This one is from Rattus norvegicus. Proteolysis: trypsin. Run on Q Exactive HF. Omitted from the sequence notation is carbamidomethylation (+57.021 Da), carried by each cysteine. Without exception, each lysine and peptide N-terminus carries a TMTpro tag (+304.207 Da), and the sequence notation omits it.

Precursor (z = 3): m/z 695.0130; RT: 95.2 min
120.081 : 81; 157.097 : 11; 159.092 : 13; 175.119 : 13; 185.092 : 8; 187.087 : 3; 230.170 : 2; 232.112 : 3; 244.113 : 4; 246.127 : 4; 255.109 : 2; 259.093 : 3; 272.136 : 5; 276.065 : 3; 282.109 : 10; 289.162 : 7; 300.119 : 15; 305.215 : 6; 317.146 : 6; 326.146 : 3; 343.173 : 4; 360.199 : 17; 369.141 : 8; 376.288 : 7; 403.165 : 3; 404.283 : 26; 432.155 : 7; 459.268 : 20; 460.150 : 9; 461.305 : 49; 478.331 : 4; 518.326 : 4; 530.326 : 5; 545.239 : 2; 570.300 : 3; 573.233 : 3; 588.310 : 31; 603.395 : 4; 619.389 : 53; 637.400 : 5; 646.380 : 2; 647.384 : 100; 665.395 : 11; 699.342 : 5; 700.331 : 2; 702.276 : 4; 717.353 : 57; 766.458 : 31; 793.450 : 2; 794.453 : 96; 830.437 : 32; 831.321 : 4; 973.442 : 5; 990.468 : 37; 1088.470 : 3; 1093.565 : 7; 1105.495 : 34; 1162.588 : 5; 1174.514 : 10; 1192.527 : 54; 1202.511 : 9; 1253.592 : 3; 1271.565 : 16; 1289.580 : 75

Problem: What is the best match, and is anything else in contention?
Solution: VGWFPSDCLEEVANR
How sure: confident, 99%

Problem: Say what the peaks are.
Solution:
m/z 647.384: b3
m/z 794.453: b4
m/z 120.081: imm. F
m/z 1289.580: y11
m/z 717.353: y6
m/z 1192.527: y10
m/z 619.389: a3
m/z 461.305: b2
m/z 990.468: y8
m/z 1105.495: y9
m/z 830.437: y7
m/z 588.310: y5
m/z 766.458: a4
m/z 404.283: b1
m/z 459.268: y4
m/z 360.199: y3
m/z 1271.565: y11-H2O
m/z 300.119: internal PSD
m/z 175.119: y1
m/z 159.092: imm. W
m/z 157.097: internal PS-CO
m/z 282.109: internal PSD-H2O
m/z 1174.514: y10-H2O
m/z 460.150: internal PSDC
m/z 185.092: internal PS
m/z 289.162: y2
m/z 1093.565: b7
m/z 376.288: a1
m/z 305.215: intact tag
m/z 272.136: y2-NH3
m/z 699.342: y6-H2O
m/z 973.442: y8-NH3
m/z 702.276: internal PSDCLE
m/z 343.173: y3-NH3
m/z 570.300: y5-H2O
m/z 276.065: internal DC
m/z 1253.592: b8
m/z 259.093: internal EE
m/z 403.165: internal CLE
m/z 1088.470: y9-NH3
m/z 573.233: internal PSDCL
m/z 700.331: y6-NH3

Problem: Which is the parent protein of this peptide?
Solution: SH3 and multiple ankyrin repeat domains protein 1 (Shank1, Q9WV48), residues 600 to 614.

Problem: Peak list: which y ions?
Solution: y1, y2, y3, y4, y5, y6, y7, y8, y9, y10 and y11.